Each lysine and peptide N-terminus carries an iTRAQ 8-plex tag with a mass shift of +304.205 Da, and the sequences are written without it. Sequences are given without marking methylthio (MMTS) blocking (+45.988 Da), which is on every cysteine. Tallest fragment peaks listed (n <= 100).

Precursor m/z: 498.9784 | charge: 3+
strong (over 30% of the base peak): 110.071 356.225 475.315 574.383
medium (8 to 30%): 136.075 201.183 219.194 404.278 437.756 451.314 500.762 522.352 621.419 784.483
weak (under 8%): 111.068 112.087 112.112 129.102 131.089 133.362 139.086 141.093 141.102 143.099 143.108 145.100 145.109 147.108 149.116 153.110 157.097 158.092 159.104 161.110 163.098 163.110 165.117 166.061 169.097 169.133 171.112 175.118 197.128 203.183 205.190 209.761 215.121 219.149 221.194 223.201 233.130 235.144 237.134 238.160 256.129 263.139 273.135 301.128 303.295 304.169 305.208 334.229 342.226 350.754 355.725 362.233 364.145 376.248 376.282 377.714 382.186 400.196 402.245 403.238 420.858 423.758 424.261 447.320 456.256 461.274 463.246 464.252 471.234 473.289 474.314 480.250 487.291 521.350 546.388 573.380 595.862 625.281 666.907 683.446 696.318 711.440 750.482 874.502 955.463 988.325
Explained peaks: 451.314 [y1 +K], 522.352 [y2 +A], 621.419 [y3 +V], 784.483 [y4 +Y], 461.274 [y5++ +H], 404.278 [b1 +V], 475.315 [b2 +A], 574.383 [b3 +V], 711.440 [b4 +H], 356.225 [b4++], 874.502 [b5 +Y], 437.756 [b5++], 487.291 [b6++ +V], 376.282 [a1], 447.320 [a2], 546.388 [a3], 683.446 [a4], 171.112 [int. AV], 235.144 [int. YV-CO], 237.134 [int. VH], 263.139 [int. YV], 273.135 [int. HY-CO], 301.128 [int. HY], 400.196 [int. VHY], 471.234 [int. AVHY], 110.071 [H immonium], 136.075 [Y immonium], 305.208 [cleaved tag]
First choice: VAVHYVAK [0.99]
Mods: only the fixed ones
Elemental formula: C56[13C]14H115N17[15N]2O16
Precursor error: -3.1 ppm
Intensity explained: 67%
Cleavages seen: 7 of 7
Measured neutral mass: 1493.913 Da

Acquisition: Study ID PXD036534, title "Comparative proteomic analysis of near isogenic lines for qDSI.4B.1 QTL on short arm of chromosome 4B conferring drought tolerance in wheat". Source species: Triticum aestivum. Experimental condition: strain: near-isogenic line pair qDSI.4B.1-8; material: flag leaf; time: 7 days after anthesis; fraction: 8. Proteins were subjected to digestion with trypsin. MS instrument: Q Exactive HF.